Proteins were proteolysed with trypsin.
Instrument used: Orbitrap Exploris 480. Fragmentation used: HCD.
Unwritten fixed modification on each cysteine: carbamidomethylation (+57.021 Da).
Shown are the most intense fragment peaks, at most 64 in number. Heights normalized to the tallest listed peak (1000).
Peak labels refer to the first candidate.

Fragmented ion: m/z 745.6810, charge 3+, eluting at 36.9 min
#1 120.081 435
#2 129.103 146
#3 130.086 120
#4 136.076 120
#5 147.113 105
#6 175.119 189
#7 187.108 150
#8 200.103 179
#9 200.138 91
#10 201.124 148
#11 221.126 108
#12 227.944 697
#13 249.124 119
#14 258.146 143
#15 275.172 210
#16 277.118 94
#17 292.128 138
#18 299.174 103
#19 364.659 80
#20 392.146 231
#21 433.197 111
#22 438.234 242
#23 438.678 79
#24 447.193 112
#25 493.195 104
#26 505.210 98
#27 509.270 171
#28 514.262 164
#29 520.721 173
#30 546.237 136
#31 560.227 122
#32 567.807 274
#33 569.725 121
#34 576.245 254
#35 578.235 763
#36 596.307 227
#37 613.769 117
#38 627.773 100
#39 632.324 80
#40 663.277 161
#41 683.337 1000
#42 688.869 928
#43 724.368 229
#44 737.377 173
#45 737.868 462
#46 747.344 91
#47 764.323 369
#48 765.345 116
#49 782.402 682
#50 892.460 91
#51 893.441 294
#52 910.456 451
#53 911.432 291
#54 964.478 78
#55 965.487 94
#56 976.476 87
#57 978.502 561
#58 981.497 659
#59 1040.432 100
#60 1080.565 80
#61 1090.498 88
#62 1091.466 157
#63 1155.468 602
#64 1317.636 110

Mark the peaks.
147.113 is y1+ +K, 275.172 is y2+ +Q, 438.234 is y3+ +Y, 509.270 is y4+ +A, 596.307 is y5+ +S, 683.337 is y6+ +S, 782.402 is y7+ +V, 910.456 is y8+ +Q, 981.497 is y9+ +A, 1080.565 is y10+ +V, 505.210 is b4+, 576.245 is b5+ +A, 663.277 is b6+ +S, 764.323 is b7+ +T, 1040.432 is b9+ +FE, 520.721 is b9++, 1155.468 is b10+ +D, 578.235 is b10++, 627.773 is b11++ +V, 129.103 is y1-H2O+, 130.086 is y1-NH3+, 258.146 is y2-NH3+, 892.460 is y8-H2O+, 893.441 is y8-NH3+, 964.478 is y9-NH3+, 447.193 is b8-H2O++, 1091.466 is b10-CH4SO+, 569.725 is b10-NH3++, 187.108 is internal VS, 200.103 is internal AQ, 249.124 is internal TF, 277.118 is internal FE, 292.128 is internal YQ, 299.174 is internal VAQ, 392.146 is internal FED, 493.195 is internal TFED, 120.081 is imm F, 136.076 is imm Y, 965.487 is y9-NH3+ 13C

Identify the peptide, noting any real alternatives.
M(ox)DKNASTFEDVAQVSSAYQK
ID confidence: very strong
Could also be: none